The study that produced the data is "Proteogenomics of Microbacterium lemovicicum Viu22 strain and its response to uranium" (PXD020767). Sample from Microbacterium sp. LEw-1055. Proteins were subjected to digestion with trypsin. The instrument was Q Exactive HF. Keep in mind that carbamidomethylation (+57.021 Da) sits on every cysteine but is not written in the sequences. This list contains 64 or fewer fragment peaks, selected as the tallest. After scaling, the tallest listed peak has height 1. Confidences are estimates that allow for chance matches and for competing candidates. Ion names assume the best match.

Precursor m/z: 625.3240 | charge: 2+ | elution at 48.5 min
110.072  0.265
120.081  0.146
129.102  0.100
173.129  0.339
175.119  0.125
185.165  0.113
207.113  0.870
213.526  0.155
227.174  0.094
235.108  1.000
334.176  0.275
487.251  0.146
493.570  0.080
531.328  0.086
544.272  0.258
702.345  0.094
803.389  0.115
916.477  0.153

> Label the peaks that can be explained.
487.251 (y5+); 544.272 (y6+ +G); 702.345 (y8+ +SA); 803.389 (y9+ +T); 916.477 (y10+ +I); 235.108 (b2+ +SF); 334.176 (b3+ +V); 129.102 (y1-H2O+); 207.113 (a2+); 120.081 (imm. F)

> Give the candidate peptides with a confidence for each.
SFVITSAGPGEGK
Confidence in the match: confident, 99%